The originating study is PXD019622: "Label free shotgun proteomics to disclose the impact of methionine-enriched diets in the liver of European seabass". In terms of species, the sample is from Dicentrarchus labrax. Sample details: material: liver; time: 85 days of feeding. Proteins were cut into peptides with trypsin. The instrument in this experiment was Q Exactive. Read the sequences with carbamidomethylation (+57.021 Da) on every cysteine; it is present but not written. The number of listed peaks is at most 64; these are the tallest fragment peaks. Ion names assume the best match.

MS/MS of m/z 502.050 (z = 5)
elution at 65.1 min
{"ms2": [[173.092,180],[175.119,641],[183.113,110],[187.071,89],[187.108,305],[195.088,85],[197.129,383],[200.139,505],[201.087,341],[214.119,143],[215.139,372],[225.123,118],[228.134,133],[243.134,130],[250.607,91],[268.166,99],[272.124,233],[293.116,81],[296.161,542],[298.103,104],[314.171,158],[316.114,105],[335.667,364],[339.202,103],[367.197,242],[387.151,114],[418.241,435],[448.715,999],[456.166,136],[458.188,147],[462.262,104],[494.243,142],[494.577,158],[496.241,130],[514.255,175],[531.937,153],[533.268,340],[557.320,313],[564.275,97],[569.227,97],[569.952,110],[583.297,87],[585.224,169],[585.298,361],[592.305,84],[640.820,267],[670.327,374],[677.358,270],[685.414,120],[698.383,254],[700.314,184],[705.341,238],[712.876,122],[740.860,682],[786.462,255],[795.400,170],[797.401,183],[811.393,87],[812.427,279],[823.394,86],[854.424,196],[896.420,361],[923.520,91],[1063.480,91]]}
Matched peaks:
175.119 y(1) +R
418.241 y(3) +KD
533.268 y(4) +D
670.327 y(5) +H
335.667 y(5)(2+)
896.420 y(7) +PE
448.715 y(7)(2+)
640.820 y(10)(2+) +LRD
705.341 y(11)(2+) +E
740.860 y(12)(2+) +A
494.243 y(12)(3+)
797.401 y(13)(2+) +L
531.937 y(13)(3+)
569.952 y(14)(3+) +N
243.134 b(2) +EI
314.171 b(3) +A
514.255 b(5) +AE
700.314 b(7) +AD
854.424 b(16)(2+)
225.123 b(2)-18
296.161 b(3)-18
367.197 b(4)-18
496.241 b(5)-18
215.139 a(2)
173.092 internal AE-28
187.071 internal AD
200.139 internal NL-28
201.087 internal AE
214.119 internal VN
228.134 internal NL
272.124 internal AAE
298.103 internal EAD-18
316.114 internal EAD
387.151 internal AEAD
494.577 y(12)(3+) iso1
Peptide candidates: {"EIAAEADVNLAELRDPEHDKDR": "firm, 99%"}
Modifications: none
Monoisotopic mass: 2505.2096 Da
Bond coverage: 15 of 21
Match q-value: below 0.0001
Protein: Cytochrome b-c1 complex subunit Rieske, mitochondrial (uqcrfs1, A0A8C4HR65)
Residues: 182-203
Species: Dicentrarchus labrax
Likely interfering peptide: HGM[Oxidation]WGAGLEMHTKPWVR/4 at m/z 503.00, with b(2) 195.088, y(4) 557.320, b(5) 585.224, y(5) 685.414, y(6) 786.462, y(7) 923.520